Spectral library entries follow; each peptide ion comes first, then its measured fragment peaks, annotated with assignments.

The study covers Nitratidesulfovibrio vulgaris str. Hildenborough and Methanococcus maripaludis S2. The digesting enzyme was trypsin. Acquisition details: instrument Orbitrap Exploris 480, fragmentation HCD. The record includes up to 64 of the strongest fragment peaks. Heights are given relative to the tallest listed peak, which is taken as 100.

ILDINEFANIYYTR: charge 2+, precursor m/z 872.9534
110.0715 <6>
120.0809 <6> = Imm-F
129.1026 <11>
136.0762 <5> = Imm-Y
143.4081 <3>
147.1130 <3>
175.1194 <8> = y1
183.1137 <3>
183.1499 <3>
185.1654 <3>
187.1450 <3>
199.1810 <42> = a2
201.1238 <15> = internal LD-CO
213.1611 <4>
214.0542 <3>
227.1758 <25> = b2
228.1351 <5> = internal IN
229.1183 <8> = internal LD
244.0930 <9> = internal NE
249.0912 <6>
276.1672 <10> = y2
342.2031 <88> = b3
343.1613 <7> = internal DIN
357.1768 <7> = internal INE
391.1599 <5> = internal NEF
411.2253 <3>
427.2921 <13> = a4
439.2298 <21> = y3
455.2878 <4> = b4
456.2469 <5> = internal LDIN
472.2045 <10> = internal DINE
524.3097 <3>
540.2658 <3>
552.3017 <5> = b5-NH3
569.3326 <3> = b5
585.2870 <10>
602.2949 <36> = y4
681.3503 <4> = b6-NH3
689.3312 <3>
690.3161 <4>
698.3666 <6> = b6
715.3795 <14> = y5
732.3647 <3>
812.3969 <3> = y6-NH3
829.4216 <35> = y6
900.4589 <63> = y7
917.4440 <3>
1030.5210 <6> = b9
1047.5284 <77> = y8
1117.5787 <3>
1158.5634 <4> = y9-H2O
1176.5704 <46> = y9
1184.1276 <3>
1272.6094 <3> = y10-H2O
1273.5848 <8> = y10-NH3
1274.6036 <3>
1290.6144 <100> = y10
1301.5739 <6>
1302.5953 <3>
1386.6761 <3> = y11-NH3
1403.6990 <20> = y11
1501.6989 <6> = y12-NH3
1518.7271 <41> = y12
1631.8121 <3> = y13
Certainty: very high, 99%

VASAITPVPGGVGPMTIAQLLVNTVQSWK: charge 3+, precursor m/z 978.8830
129.1028 <13> = y1-H2O
130.0870 <13> = y1-NH3
147.1133 <27> = y1
171.1137 <11> = b2
200.1039 <11> = internal AQ
212.1033 <11> = internal PGG
258.1459 <12> = b3
311.1728 <44> = b4-H2O
313.1894 <11> = internal IAQ
329.1830 <37> = b4
333.1934 <18> = y2
343.1997 <21> = internal ASAI
394.2097 <15>
412.2205 <34>
414.2769 <22>
420.2262 <53> = y3
426.2307 <12>
430.2331 <15>
442.2681 <50> = b5
443.2784 <13>
444.2448 <12>
507.2959 <21> = internal PVPGGV
525.3055 <56> = b6-H2O
531.2566 <14> = y4-NH3
543.3160 <53> = b6
548.2850 <36> = y4
640.3713 <16> = b7
647.3546 <20> = y5
679.3252 <21>
697.3334 <14>
721.4274 <14> = b8-H2O
739.4376 <56> = b8
748.4022 <24> = y6
766.4197 <15>
792.4076 <19>
810.4255 <15>
862.4464 <86> = y7
875.4475 <11>
881.4625 <15>
893.4664 <15>
944.4989 <14>
961.5146 <84> = y8
1009.5218 <30>
1049.6041 <15> = b12
1050.5945 <14>
1074.5992 <79> = y9
1077.5800 <13>
1089.5989 <13> = y21-H2O^2+
1090.1029 <19> = y21-H2O^2+ iso1
1090.5905 <28>
1098.6222 <30>
1099.1041 <100>
1106.6277 <15> = b13
1107.6069 <13>
1122.6036 <17>
1187.6791 <36> = y10
1197.1646 <26>
1205.6309 <12>
1247.6847 <15>
1315.7417 <23> = y11
1316.7437 <26> = y11 iso1
1318.7284 <13>
1386.7775 <28> = y12
1387.7795 <30> = y12 iso1
Certainty: very high, 99%

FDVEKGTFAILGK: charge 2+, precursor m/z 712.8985
102.0551 <10> = Imm-E
104.0530 <7>
110.0717 <8>
120.0809 <24> = Imm-F
129.1025 <100> = y1-H2O
130.0865 <16> = y1-NH3
136.0759 <13>
143.1181 <6>
147.1132 <32> = y1
173.1288 <11>
183.1495 <11>
186.1239 <9> = y2-H2O
187.1445 <34>
197.1291 <6>
201.1238 <12>
204.1348 <37> = y2
211.1448 <7>
215.1395 <45>
217.1373 <13>
229.1191 <10>
234.1465 <5>
235.1094 <5> = a2
240.1350 <15>
244.1660 <6>
245.1332 <5>
263.1032 <24> = b2
301.1879 <7>
317.2190 <30> = y3
340.1512 <7>
347.1953 <10>
362.1726 <14> = b3
411.1865 <9>
429.1983 <8>
430.2716 <10>
453.2948 <6>
467.7917 <8> = y9^2+
473.3231 <6>
485.3129 <6>
491.2149 <8> = b4
541.3719 <8>
542.3759 <26>
566.3765 <6>
581.8474 <15> = y11^2+
618.3681 <6>
632.3994 <5>
639.3583 <11> = y12^2+
703.8848 <7> = precursor-H2O^2+
706.7736 <15>
707.1058 <15>
707.4393 <6>
731.9716 <7>
740.9787 <37>
805.0288 <17>
806.4800 <40> = y8
905.4940 <6>
934.5765 <25> = y9
947.6017 <10>
981.4949 <7>
995.4727 <18>
1063.6204 <16> = y10
1108.5726 <20> = b10
1110.5321 <9>
1162.7073 <5>
1209.6057 <10>
Certainty: very high, 99%

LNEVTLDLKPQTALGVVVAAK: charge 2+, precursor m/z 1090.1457
110.0719 <5>
121.1320 <8>
121.1873 <6>
129.1026 <21> = y1-H2O
136.0763 <5>
147.1139 <6> = y1
175.1196 <5>
218.1514 <9> = y2
228.1361 <7> = b2
244.0950 <5> = internal NE
289.1884 <14> = y3
330.1667 <5> = internal EVT
343.1628 <6> = internal NEV
357.1778 <23> = b3
388.2564 <15> = y4
428.2530 <5> = a4
443.2505 <5> = internal EVTL
456.2484 <18> = b4
487.3241 <13> = y5
539.2833 <9> = b5-H2O
540.2745 <4> = b5-NH3
553.3028 <5>
557.3011 <10> = b5
635.3486 <4>
643.4197 <9> = y7
652.3749 <8> = b6-H2O
653.3535 <6> = b6-NH3
667.3793 <6>
670.3865 <7> = b6
671.3810 <5>
672.3237 <4>
697.9445 <5> = y14^2+
766.4559 <7>
767.4017 <8> = b7-H2O
768.3873 <5> = b7-NH3
785.4077 <24> = b7
795.4708 <4>
797.4462 <12> = b15^2+
827.5398 <5> = y9
832.9813 <5>
837.9709 <4> = b16-H2O^2+
838.4716 <4> = b16-NH3^2+
846.9878 <10> = b16^2+
847.4666 <4>
862.5211 <10> = y17^2+
865.5161 <5>
880.4785 <8> = b8-H2O
896.5167 <8> = b17^2+
898.4877 <15> = b8
912.0606 <6> = y18^2+
928.5986 <4> = y10
1007.6069 <4>
1025.5231 <5>
1026.5540 <12>
1072.5315 <6>
1081.1481 <8> = precursor-H2O^2+
1153.6981 <100> = y12
1281.7960 <20> = y13
1394.8896 <17> = y14
1509.9060 <14> = y15
1536.8540 <6> = b14
1622.9882 <4> = y16
1692.9475 <4> = b16
1724.0333 <7> = y17
Certainty: very high, 99%